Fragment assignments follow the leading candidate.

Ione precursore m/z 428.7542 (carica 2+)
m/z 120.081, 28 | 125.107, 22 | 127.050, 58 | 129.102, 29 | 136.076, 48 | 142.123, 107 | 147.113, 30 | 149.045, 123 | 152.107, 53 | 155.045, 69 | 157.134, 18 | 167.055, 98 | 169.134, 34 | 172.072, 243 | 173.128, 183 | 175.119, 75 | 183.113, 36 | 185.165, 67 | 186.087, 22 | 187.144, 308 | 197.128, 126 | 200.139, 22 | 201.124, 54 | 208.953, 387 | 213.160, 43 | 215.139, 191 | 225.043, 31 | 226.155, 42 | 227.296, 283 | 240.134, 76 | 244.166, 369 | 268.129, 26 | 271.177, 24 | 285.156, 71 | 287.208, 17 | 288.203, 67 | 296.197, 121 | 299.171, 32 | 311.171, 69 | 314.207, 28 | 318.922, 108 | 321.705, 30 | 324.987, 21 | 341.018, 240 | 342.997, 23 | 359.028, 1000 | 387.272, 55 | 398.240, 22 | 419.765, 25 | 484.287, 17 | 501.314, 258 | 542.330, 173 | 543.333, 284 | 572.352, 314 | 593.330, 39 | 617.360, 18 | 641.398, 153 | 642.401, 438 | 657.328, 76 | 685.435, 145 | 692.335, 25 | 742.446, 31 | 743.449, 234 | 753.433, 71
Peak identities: y5 = 572.35 | y4 = 501.31 | b2 = 172.07 | y6 = 685.44 | y1 = 175.12 | b3 = 285.16 | b2-17 = 155.05 | y2 = 288.20 | y3 = 387.27 | b3-17 = 268.13 | y2-17 = 271.18 | y4-17 = 484.29
Top hit: GNLANVIR
Assignment confidence: firm
Next best: none
Mods: none
Elemental formula: C36H65N13O11
Calculated mass: 855.4926 Da
Precursor mass error: +1.4 ppm
Matched intensity: 18%
Backbone bonds with an ion: 6 of 7
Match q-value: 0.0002
Residues whose order the peaks leave open: G1-N2

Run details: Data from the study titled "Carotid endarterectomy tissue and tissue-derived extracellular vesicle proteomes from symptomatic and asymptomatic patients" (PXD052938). Sample from Homo sapiens. Digestion: trypsin. Instrument and fragmentation method: Orbitrap Exploris 480, HCD.